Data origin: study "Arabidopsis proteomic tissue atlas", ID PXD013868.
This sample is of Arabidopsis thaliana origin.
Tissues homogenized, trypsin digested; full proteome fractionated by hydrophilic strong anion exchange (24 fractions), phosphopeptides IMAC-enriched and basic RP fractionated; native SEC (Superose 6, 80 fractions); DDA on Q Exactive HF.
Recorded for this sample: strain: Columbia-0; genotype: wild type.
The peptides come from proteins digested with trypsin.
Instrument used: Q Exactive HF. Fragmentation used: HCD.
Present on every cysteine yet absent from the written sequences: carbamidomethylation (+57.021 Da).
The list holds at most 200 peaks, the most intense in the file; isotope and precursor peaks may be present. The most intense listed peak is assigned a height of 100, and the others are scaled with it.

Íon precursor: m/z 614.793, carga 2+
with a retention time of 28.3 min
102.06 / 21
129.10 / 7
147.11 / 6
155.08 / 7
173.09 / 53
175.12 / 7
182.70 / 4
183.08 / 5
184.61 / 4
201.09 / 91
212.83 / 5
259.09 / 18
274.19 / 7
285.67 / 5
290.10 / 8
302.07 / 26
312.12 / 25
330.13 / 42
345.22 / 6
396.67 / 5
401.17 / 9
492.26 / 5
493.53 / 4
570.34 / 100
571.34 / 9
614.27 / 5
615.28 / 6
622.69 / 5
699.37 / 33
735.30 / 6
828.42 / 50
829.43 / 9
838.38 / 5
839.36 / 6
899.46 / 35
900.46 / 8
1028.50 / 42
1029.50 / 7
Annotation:
E immonium: 102.06
a2: 173.09
y1: 175.12
b2-H2O: 183.08
b2: 201.09
int EE: 259.09
y2: 274.19
y5++: 285.67
b3-H2O: 312.12
b3: 330.13
y3: 345.22
b4: 401.17
y5: 570.34
y5 isotope: 571.34
y6: 699.37
y7: 828.42
y7 isotope: 829.43
y8: 899.46
y8 isotope: 900.46
y9: 1028.50
y9 isotope: 1029.50
Proposed sequence: AEEAEEPQAVR
Match confidence: secure, 99%
Competing matches: none close
Modifications: none
Intensity explained: 84%
Bond coverage: 8 of 10
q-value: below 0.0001
Measured neutral mass: 1227.571 Da